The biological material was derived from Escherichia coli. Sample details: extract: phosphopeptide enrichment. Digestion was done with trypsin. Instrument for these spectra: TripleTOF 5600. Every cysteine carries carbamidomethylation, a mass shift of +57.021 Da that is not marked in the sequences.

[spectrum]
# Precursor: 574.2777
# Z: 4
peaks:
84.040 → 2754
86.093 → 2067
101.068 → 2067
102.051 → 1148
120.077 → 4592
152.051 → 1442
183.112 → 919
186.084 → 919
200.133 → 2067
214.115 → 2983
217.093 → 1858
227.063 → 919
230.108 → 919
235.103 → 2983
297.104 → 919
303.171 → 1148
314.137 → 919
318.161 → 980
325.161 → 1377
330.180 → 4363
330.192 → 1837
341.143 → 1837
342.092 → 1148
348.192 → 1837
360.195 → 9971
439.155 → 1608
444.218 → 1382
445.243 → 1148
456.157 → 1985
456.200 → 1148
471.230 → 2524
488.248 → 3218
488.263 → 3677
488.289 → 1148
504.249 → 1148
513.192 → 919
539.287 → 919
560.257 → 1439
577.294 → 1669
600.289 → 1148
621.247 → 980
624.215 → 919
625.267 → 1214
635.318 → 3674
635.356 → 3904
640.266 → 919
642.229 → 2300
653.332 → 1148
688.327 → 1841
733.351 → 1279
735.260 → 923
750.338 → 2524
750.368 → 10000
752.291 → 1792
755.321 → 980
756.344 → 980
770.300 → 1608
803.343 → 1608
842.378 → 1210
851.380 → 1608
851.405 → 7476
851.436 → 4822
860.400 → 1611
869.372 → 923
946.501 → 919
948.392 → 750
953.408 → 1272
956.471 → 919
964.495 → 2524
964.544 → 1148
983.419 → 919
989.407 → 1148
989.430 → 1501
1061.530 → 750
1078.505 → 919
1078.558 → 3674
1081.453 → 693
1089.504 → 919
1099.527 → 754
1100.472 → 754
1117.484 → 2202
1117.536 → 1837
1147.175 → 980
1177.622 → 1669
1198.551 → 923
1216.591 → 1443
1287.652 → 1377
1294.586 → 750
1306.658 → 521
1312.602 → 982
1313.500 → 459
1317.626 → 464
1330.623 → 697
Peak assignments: 360.195: y3 +GQR, 488.263: y4 +Q, 635.318: y5 +F, 318.161: y5(2+), 750.368: y6 +D, 851.405: y7 +T, 964.495: y8 +L, 653.332: y11(2+) +QVN, 235.103: b2 +FS, 348.192: b3 +L, 445.243: b4 +P, 688.327: b6 +DQ, 803.343: b7 +D, 989.430: b9 +GE, 1117.484: b10 +Q, 471.230: y4-NH3, 1287.652: y11-H2O, 217.093: b2-H2O, 330.180: b3-H2O, 842.378: b8-H2O, 1100.472: b10-NH3, 1198.551: b11-H2O, 1312.602: b12-H2O, 513.192: internal PDQDG
What it could be:
  FSLPDQDGEQVNLTDFQGQR (confidence 99%)
Mods: none
Molecular formula: C98H148N28O36
Mass error: +9.0 ppm
Cleavages seen: 13 of 19
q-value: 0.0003
Observed mass: 2293.082 Da
Order not shown by the fragments: F1-S2, D5-Q6, G8-E9, V11-N12, G18-R20